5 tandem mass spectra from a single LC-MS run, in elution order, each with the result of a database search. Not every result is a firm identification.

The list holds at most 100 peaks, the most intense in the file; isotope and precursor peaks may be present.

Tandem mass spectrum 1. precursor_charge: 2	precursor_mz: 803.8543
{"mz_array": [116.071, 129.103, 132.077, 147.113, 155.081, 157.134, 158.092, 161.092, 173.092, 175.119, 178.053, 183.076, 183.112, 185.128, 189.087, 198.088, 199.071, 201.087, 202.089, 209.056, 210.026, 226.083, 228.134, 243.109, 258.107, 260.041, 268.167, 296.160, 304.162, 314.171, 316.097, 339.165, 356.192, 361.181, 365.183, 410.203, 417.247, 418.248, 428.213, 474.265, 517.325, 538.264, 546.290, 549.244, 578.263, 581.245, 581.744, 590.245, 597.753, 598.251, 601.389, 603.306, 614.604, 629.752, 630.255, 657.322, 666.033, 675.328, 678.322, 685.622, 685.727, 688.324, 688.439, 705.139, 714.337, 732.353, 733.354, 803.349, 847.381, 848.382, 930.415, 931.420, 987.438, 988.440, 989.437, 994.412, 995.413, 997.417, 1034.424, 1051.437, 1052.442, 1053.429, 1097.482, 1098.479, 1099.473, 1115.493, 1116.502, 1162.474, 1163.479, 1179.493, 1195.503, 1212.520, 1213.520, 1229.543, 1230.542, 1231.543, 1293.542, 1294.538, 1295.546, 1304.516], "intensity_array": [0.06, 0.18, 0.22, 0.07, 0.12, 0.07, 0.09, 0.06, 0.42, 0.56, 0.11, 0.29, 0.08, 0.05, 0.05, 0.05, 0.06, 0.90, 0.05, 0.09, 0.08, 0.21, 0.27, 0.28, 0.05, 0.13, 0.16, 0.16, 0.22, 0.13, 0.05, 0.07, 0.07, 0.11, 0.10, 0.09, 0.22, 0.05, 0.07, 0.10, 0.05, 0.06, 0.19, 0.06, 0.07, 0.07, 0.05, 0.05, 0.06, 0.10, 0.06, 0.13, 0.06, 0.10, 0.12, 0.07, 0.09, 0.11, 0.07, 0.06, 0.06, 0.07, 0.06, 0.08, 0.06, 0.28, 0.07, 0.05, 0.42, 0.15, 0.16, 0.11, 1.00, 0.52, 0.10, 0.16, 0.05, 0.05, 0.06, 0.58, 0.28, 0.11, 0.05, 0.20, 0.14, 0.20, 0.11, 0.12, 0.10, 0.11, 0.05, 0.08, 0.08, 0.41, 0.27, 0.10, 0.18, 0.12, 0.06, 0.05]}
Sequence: EAINQGM(+15.99)DE(+57.02)ELER [35%] / EAINQGM(+15.99)DEE(+57.02)LER [20%] / EAINQGM(+15.99)D(+57.02)EELER [10%] / something else [35%]
Positional isomers that this scan does not fully resolve.
Peaks accounted for (best match):
mz,ion
157.134,AI-CO internal
158.092,y1-NH3
173.092,a2
175.119,y1
183.076,b2-H2O
185.128,AI internal
201.087,b2
202.089,b2 M+1
228.134,IN internal
243.109,NQ internal
296.160,b3-H2O
304.162,y2
314.171,b3
356.192,INQ internal
410.203,b4-H2O
417.247,y3
418.248,y3 M+1
428.213,b4
538.264,b5-H2O
546.290,y4
581.245,y9-H2O^2+
581.744,y9-H2O^2+ M+1
590.245,y9^2+
714.337,y5-H2O
732.353,y5
733.354,y5 M+1
847.381,y6
848.382,y6 M+1
930.415,y7-CH4SO
931.420,y7-CH4SO M+1
987.438,y8-CH4SO
988.440,y8-CH4SO M+1
989.437,y8-CH4SO M+2
994.412,y7
995.413,y7 M+1
997.417,b9-CH4SO
1051.437,y8
1052.442,y8 M+1
1115.493,y9-CH4SO
1116.502,y9-CH4SO M+1
1162.474,y9-NH3
1163.479,y9-NH3 M+1
1179.493,y9
1229.543,y10-CH4SO
1230.542,y10-CH4SO M+1
1231.543,y10-CH4SO M+2
1293.542,y10
1294.538,y10 M+1
1295.546,y10 M+2

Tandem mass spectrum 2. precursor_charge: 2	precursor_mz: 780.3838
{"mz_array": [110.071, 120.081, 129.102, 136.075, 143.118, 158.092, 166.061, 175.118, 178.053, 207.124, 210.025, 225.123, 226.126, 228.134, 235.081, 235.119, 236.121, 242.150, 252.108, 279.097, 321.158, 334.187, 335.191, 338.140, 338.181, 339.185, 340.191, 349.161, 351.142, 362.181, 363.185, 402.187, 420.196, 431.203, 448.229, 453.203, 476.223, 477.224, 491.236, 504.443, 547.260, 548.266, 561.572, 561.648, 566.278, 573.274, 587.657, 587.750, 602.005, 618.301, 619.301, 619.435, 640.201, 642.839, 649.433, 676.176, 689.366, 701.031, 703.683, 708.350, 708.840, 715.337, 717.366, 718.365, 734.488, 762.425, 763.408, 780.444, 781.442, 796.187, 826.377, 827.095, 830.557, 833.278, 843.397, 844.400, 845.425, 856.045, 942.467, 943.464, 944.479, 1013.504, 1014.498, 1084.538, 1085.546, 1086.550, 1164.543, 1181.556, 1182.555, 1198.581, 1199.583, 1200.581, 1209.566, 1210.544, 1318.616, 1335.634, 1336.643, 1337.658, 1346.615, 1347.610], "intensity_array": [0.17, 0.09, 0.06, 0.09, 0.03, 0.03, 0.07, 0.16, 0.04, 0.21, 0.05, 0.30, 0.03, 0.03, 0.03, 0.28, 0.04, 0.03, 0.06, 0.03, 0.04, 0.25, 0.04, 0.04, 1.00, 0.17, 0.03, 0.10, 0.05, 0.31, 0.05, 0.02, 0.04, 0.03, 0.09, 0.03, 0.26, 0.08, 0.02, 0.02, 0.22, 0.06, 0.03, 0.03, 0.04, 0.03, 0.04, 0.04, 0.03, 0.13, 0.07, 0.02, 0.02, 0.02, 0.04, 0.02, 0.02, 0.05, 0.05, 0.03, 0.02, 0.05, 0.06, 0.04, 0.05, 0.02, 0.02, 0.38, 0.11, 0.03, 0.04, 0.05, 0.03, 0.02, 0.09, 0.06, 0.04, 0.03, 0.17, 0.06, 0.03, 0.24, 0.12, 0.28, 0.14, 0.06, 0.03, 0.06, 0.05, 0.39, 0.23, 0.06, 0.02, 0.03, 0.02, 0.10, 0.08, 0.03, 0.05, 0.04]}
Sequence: (+27.99)-VPHNAAVQVYDYR [90%]
Modifications: formylation on the N-terminus; Molecular formula: C70H102N20O21; Precursor mass error: +0.1 ppm; Backbone bonds with an ion: 10 of 12; Residues the ladder does not order: V1-P2, V9-Y10
Peaks accounted for:
mz,ion
110.071,imm(H)
136.075,imm(Y)
158.092,y1-NH3
175.118,y1
207.124,PH-CO internal
225.123,b2
226.126,b2 M+1
228.134,VQ internal
235.119,PH internal
236.121,PH internal M+1
242.150,AAV internal
252.108,HN internal
279.097,YD internal
321.158,y2-NH3
334.187,a3
335.191,a3 M+1
338.181,y2
339.185,y2 M+1
340.191,y2 M+2
349.161,PHN internal
362.181,b3
363.185,b3 M+1
420.196,PHNA internal
448.229,a4
453.203,y3
476.223,b4
477.224,b4 M+1
491.236,PHNAA internal
547.260,b5
548.266,b5 M+1
618.301,b6
619.301,b6 M+1
689.366,a7
715.337,y5
717.366,b7
718.365,b7 M+1
826.377,y6-NH3
843.397,y6
844.400,y6 M+1
845.425,b8
942.467,y7
943.464,y7 M+1
1013.504,y8
1014.498,y8 M+1
1084.538,y9
1085.546,y9 M+1
1086.550,y9 M+2
1181.556,y10-NH3
1182.555,y10-NH3 M+1
1198.581,y10
1199.583,y10 M+1
1200.581,y10 M+2
1318.616,y11-NH3
1335.634,y11
1336.643,y11 M+1
1337.658,y11 M+2

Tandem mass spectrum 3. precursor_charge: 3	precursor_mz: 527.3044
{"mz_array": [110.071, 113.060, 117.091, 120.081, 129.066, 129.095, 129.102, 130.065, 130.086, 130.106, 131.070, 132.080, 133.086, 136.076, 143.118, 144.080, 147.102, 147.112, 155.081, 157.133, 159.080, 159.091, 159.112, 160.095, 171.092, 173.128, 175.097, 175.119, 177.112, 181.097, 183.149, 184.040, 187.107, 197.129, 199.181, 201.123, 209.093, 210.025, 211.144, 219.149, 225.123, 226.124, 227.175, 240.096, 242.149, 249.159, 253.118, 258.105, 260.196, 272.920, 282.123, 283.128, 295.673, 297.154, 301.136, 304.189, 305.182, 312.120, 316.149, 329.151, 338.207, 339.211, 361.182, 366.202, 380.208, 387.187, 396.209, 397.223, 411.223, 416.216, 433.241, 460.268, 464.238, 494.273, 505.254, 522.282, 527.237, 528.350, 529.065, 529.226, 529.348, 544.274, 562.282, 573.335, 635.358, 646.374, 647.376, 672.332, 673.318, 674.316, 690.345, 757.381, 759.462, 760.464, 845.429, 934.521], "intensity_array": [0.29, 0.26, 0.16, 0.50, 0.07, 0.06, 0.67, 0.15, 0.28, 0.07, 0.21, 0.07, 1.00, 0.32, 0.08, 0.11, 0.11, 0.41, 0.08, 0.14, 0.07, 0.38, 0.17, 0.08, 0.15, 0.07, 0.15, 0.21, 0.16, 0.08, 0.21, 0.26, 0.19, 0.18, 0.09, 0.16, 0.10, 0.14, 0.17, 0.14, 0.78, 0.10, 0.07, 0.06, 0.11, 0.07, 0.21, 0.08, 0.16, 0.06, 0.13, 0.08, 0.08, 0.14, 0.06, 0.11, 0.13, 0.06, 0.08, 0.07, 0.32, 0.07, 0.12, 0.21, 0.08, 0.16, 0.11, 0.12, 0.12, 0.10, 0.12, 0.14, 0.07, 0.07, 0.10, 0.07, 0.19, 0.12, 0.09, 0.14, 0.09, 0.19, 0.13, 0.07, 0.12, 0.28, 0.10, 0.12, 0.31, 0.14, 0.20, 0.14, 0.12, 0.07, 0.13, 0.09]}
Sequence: KAH(+57.02)QLWLSVEALK [55%] / K(+57.02)AHQLWLSVEALK [10%] / (+57.02)-KAHQLWLSVEALK [5%] / something else [30%]
Positional isomers that this scan does not fully resolve.
Peaks accounted for (best match):
mz,ion
110.071,imm(H)
129.102,y1-H2O
130.086,y1-NH3
130.106,y1-H2O M+1
147.112,y1
159.091,imm(W)
160.095,imm(W) M+1
260.196,y2
411.223,b6^2+
460.268,y4
505.254,b4-NH3
522.282,b4
635.358,b5
646.374,y6
647.376,y6 M+1
759.462,y7
760.464,y7 M+1
934.521,b7

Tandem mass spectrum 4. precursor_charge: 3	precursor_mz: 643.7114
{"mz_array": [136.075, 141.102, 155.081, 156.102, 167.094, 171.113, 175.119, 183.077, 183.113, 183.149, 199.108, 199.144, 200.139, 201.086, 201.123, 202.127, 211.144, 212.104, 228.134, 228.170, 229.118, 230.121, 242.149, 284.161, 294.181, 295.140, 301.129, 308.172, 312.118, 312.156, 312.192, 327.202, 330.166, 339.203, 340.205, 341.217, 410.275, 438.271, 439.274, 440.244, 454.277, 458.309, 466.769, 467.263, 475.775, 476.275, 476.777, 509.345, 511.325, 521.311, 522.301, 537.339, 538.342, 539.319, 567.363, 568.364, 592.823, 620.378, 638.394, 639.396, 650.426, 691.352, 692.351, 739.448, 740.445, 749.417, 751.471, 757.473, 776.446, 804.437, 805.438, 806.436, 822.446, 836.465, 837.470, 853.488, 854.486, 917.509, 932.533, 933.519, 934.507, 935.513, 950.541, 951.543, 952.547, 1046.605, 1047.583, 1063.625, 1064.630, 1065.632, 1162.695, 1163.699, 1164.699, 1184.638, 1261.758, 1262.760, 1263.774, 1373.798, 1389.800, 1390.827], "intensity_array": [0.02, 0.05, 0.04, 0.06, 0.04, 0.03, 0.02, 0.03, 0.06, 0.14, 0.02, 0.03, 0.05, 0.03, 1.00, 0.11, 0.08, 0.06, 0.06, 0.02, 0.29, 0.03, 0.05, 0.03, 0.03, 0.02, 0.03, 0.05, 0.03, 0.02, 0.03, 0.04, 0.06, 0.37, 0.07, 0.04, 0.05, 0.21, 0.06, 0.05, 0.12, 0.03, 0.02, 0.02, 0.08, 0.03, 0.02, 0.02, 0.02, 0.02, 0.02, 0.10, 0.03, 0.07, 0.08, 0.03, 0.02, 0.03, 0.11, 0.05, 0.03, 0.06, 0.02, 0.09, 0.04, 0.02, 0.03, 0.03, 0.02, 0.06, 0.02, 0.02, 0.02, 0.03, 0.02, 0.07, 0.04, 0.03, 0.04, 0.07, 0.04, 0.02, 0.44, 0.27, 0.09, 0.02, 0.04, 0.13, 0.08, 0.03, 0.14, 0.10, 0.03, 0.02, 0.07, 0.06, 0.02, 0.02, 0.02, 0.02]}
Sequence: DITPLQVVLPNTALH(+57.02)LK [70%] / something else [30%]
Peaks accounted for:
mz,ion
171.113,TP-CO internal
183.149,PL-CO internal
199.108,TP internal
199.144,VV internal
200.139,QV-CO internal
201.123,a2
202.127,a2 M+1
211.144,PL internal
212.104,PN internal
228.134,QV internal
229.118,b2
230.121,b2 M+1
242.149,LQ internal
294.181,ITP-H2O internal
308.172,LH(+57.02) internal
312.156,b3-H2O
312.192,ITP internal
327.202,QVV internal
330.166,b3
339.203,PLQ internal
340.205,PLQ internal M+1
341.217,LQV internal
438.271,PLQV internal
439.274,PLQV internal M+1
454.277,y3
466.769,y8-H2O^2+
467.263,y8-NH3^2+
475.775,y8^2+
476.275,y8^2+ M+1
476.777,y8^2+ M+2
537.339,PLQVV internal
538.342,PLQVV internal M+1
567.363,y4
568.364,y4 M+1
638.394,y5
639.396,y5 M+1
650.426,PLQVVL internal
691.352,PNTALH(+57.02) internal
692.351,PNTALH(+57.02) internal M+1
739.448,y6
740.445,y6 M+1
749.417,b7-H2O
836.465,y7-NH3
837.470,y7-NH3 M+1
853.488,y7
854.486,y7 M+1
932.533,y8-H2O
933.519,y8-NH3
950.541,y8
951.543,y8 M+1
952.547,y8 M+2
1046.605,y9-NH3
1063.625,y9
1064.630,y9 M+1
1065.632,y9 M+2
1162.695,y10
1163.699,y10 M+1
1164.699,y10 M+2
1261.758,y11
1262.760,y11 M+1
1263.774,y11 M+2

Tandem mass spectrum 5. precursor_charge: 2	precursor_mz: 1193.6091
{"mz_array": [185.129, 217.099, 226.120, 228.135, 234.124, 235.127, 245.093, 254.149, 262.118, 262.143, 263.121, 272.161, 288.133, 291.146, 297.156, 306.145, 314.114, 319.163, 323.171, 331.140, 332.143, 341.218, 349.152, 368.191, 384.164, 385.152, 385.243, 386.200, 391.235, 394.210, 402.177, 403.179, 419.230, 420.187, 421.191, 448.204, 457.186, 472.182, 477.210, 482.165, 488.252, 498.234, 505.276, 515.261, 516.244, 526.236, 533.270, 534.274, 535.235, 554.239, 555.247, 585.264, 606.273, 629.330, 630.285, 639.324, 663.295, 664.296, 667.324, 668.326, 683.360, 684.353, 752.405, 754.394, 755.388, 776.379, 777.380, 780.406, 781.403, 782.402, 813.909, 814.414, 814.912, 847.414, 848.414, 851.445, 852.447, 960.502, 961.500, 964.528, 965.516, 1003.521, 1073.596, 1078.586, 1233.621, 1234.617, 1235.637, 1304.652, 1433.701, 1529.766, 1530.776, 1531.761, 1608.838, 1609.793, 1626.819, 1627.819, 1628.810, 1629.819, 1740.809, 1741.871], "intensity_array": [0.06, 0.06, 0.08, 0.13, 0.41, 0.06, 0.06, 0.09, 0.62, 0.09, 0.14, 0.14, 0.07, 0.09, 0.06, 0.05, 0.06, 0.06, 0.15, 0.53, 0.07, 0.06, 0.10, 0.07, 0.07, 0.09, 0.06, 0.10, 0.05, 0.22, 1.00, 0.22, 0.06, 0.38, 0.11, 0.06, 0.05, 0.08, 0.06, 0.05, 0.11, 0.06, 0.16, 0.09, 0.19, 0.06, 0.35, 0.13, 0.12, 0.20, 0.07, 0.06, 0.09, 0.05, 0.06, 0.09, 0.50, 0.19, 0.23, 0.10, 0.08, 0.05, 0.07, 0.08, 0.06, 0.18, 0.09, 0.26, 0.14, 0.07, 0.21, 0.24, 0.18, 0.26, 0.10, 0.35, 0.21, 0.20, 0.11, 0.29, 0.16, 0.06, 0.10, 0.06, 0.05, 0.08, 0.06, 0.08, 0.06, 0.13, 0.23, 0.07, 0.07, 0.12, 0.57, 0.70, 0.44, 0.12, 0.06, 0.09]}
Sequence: NFSAIINPPQAC(+57.02)ILAIGASED(+57.02)K [50%] / NFSAIINPPQAC(+57.02)ILAIGASE(+57.02)DK [25%] / something else [25%]
Positional isomers that this scan does not fully resolve.
Peaks accounted for (best match):
mz,ion
185.129,AI internal
226.120,PQ internal
228.135,IN internal
234.124,a2
235.127,a2 M+1
245.093,b2-NH3
254.149,SAI-H2O internal
262.118,b2
263.121,b2 M+1
272.161,SAI internal
288.133,FSA-H2O internal
297.156,PQA internal
306.145,FSA internal
319.163,y2
323.171,PPQ internal
331.140,b3-H2O
332.143,b3-H2O M+1
341.218,IIN internal
349.152,b3
385.243,SAII internal
394.210,PPQA internal
402.177,b4-H2O
403.179,b4-H2O M+1
419.230,FSAI internal
420.187,b4
421.191,b4 M+1
448.204,y3
457.186,PQAC(+57.02) internal
505.276,a5
515.261,b5-H2O
516.244,b5-NH3
533.270,b5
534.274,b5 M+1
535.235,y4
554.239,PPQAC(+57.02) internal
555.247,PPQAC(+57.02) internal M+1
606.273,y5
629.330,b6-NH3
663.295,y6
664.296,y6 M+1
667.324,PPQAC(+57.02)I internal
668.326,PPQAC(+57.02)I internal M+1
683.360,PQAC(+57.02)IL internal
776.379,y7
777.380,y7 M+1
813.909,y15^2+
814.414,y15^2+ M+1
814.912,y15^2+ M+2
847.414,y8
848.414,y8 M+1
960.502,y9
961.500,y9 M+1
1073.596,y10
1233.621,y11
1234.617,y11 M+1
1304.652,y12
1529.766,y14
1530.776,y14 M+1
1609.793,y15-NH3
1626.819,y15
1627.819,y15 M+1
1628.810,y15 M+2
1629.819,y15 M+3

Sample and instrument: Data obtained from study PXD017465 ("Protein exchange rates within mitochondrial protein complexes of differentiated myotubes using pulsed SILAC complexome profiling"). Source species: Mus musculus. Mitochondria isolated, digitonin-solubilised, blue native PAGE, 48 gel slices, in-gel trypsin digestion, LC-MS/MS on Q Exactive, MaxQuant iBAQ. Sample details: strain: C2C12; material: differentiated myotubes, mitochondrial fraction; treatment: pulsed SILAC heavy arginine and lysine; time: 7 hours labelling. enzyme=trypsin. MS/MS on Q Exactive, fragmentation by HCD.